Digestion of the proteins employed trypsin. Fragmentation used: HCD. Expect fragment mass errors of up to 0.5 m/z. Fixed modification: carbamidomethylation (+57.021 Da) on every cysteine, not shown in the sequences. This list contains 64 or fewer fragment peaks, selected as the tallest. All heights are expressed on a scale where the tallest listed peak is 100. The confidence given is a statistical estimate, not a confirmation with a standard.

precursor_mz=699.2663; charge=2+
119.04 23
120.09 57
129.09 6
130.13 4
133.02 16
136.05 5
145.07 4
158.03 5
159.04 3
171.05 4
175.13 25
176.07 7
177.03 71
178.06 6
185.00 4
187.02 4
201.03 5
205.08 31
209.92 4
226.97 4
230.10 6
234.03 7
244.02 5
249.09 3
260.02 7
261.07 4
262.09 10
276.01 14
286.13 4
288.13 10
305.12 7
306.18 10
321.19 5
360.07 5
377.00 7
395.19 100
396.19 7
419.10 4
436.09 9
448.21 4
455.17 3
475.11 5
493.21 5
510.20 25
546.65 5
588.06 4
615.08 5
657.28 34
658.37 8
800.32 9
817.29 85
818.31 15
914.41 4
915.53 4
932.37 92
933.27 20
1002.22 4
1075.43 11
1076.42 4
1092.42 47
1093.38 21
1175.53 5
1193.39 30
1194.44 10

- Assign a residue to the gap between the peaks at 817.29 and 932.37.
  The residue mass of aspartate (D) is 115.03, which matches the gap of 115.08.

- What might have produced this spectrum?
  {"GFTCDCFDGYR": 0.99}

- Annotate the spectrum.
  120.09 Imm-F; 136.05 Imm-Y; 158.03 y1-NH3; 175.13 y1; 177.03 a2; 187.02 b2-H2O; 205.08 b2; 288.13 b3-H2O; 306.18 b3; 321.19 y2-NH3; 395.19 y3; 396.19 y3 M+1; 448.21 b4-H2O; 493.21 y4-NH3; 510.20 y4; 546.65 y8++; 657.28 y5; 658.37 y5 M+1; 800.32 y6-NH3; 817.29 y6; 818.31 y6 M+1; 914.41 y7-H2O; 932.37 y7; 933.27 y7 M+1; 1075.43 y8-NH3; 1076.42 y8-NH3 M+1; 1092.42 y8; 1093.38 y8 M+1; 1175.53 y9-H2O; 1193.39 y9; 1194.44 y9 M+1